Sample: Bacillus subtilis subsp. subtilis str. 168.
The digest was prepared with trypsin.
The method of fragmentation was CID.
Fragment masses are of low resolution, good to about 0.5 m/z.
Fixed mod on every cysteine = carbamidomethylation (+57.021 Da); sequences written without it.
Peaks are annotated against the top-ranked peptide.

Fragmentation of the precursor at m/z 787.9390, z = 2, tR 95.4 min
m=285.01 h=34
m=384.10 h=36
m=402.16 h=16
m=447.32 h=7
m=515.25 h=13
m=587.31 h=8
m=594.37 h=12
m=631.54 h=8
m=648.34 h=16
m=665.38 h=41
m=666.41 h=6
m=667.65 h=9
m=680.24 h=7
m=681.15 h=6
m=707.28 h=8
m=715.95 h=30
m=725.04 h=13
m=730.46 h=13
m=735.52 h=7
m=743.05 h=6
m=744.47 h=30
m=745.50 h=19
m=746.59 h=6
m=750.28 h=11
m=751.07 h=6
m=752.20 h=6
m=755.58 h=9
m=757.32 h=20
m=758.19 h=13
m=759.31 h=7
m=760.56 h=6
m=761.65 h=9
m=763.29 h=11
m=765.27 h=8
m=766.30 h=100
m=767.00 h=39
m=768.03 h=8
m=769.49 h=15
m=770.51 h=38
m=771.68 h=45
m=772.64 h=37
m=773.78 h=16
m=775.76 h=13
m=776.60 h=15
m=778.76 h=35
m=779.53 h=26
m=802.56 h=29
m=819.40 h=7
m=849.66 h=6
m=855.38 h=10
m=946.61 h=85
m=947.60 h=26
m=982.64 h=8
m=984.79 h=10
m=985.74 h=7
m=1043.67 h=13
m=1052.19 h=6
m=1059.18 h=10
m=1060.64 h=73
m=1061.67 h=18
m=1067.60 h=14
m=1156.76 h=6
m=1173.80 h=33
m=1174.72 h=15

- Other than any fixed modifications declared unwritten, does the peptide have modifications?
  Yes, it bears carbamylation on the N-terminus.

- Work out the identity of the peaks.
  447.32 y4
594.37 y5
665.38 y6
849.66 y8
946.61 y9
1060.64 y10
1173.80 y11
587.31 y11 2+
715.95 y14 2+
402.16 b4
515.25 b5
648.34 y6-NH3
1043.67 y10-NH3
1156.76 y11-NH3
384.10 b4-H2O
769.49 a8
666.41 y6 isotope
947.60 y9 isotope
1061.67 y10 isotope
1174.72 y11 isotope

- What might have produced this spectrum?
  [+43.0058]-TASVINPAIAFGRSK
Conf.: good